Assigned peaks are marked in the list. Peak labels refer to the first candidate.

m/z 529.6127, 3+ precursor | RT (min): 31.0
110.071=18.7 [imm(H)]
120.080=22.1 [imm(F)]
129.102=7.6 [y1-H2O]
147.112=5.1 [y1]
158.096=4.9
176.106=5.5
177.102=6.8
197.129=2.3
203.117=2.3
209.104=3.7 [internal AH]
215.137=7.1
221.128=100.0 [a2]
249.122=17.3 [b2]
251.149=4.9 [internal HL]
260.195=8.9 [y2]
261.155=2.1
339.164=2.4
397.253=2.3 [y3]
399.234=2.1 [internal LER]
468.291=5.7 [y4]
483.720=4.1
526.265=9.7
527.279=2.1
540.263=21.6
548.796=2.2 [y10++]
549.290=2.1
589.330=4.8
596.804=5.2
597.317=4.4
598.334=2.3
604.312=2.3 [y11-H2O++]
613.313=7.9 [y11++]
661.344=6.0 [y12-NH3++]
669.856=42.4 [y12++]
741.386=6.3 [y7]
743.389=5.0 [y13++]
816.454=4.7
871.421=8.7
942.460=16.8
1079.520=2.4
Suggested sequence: TFLERQAGSEAHLK
ID confidence: 0.99
Not ruled out: none found
Mods: none | Mass error: -3.1 ppm | Explained intensity: 69% | Neutral mass: 1585.816 Da

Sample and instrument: The sample was taken from Homo sapiens. Digestion of the proteins employed trypsin. Fragmentation mode: HCD.